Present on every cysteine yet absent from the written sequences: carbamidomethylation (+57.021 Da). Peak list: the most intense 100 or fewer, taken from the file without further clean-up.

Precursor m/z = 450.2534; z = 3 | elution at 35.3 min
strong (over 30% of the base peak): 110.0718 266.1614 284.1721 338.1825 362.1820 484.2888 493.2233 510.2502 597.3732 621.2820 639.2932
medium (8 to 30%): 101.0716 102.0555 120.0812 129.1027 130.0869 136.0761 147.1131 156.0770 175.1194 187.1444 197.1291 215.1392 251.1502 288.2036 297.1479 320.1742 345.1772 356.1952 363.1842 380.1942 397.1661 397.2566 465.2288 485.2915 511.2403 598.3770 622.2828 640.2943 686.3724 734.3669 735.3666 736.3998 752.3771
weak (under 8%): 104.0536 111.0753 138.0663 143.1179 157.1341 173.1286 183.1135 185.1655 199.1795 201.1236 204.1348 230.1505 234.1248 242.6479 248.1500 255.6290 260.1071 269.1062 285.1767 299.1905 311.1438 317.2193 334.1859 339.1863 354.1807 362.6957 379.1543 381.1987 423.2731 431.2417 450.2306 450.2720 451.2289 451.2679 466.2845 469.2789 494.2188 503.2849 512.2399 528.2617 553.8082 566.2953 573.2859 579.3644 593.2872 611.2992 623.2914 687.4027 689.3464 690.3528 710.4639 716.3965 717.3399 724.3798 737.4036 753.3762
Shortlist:
#1 ELHMQLLSLHK | 99%
Modifications: none
Chemical formula: C60H101N17O16S
Monoisotopic mass: 1347.7333 Da
Error: +3.8 ppm
Intensity explained: 73%
Bonds covered: 8 of 10
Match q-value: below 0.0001
Observed mass: 1347.738 Da
Residues the ladder does not order: E1-L2, M4-Q5
Peak annotations: {"101.0716": "imm Q", "102.0555": "a1+", "104.0536": "imm M", "110.0718": "imm H", "111.0753": "imm H iso1", "129.1027": "y1-H2O+", "130.0869": "y1-NH3+", "147.1131": "y1+", "173.1286": "int LS-CO", "183.1135": "int LS-H2O", "201.1236": "int LS", "215.1392": "a2+", "242.6479": "y4++", "251.1502": "int LH", "260.1071": "int MQ", "266.1614": "y2-H2O+", "269.1062": "int HM", "284.1721": "y2+", "285.1767": "y2+ iso1", "299.1905": "y5++", "311.1438": "b5-H2O++", "320.1742": "int SLH-H2O", "338.1825": "int SLH", "339.1863": "int SLH iso1", "362.1820": "b3-H2O+", "363.1842": "b3-H2O+ iso1", "380.1942": "b3+", "381.1987": "b3+ iso1", "397.1661": "int HMQ", "397.2566": "y3+", "451.2679": "int LSLH", "484.2888": "y4+", "485.2915": "y4+ iso1", "493.2233": "b4-H2O+", "510.2502": "int LHMQ", "553.8082": "y9++", "579.3644": "y5-H2O+", "597.3732": "y5+", "598.3770": "y5+ iso1", "611.2992": "a5+", "621.2820": "b5-H2O+", "622.2828": "b5-H2O+ iso1", "623.2914": "b5-H2O+ iso2", "639.2932": "b5+", "640.2943": "b5+ iso1", "710.4639": "y6+", "724.3798": "a6+", "734.3669": "b6-H2O+", "735.3666": "b6-H2O+ iso1", "752.3771": "b6+", "753.3762": "b6+ iso1"}

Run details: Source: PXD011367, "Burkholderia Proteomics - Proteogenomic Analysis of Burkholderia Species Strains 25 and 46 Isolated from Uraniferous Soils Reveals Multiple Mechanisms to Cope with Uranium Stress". Material from Burkholderia sp. H5.7(2011) was analysed. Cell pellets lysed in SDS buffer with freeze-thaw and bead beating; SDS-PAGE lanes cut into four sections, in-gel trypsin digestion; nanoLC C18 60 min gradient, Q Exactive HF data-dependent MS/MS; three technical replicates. Sample conditions: strain: SRS-46; genome: SAMN08567954; material: cells; treatment: untreated (no uranium); dose: 0 µM uranium; time: 1 day; medium: 4 M medium with 0.04% yeast extract. Digestion protease: trypsin.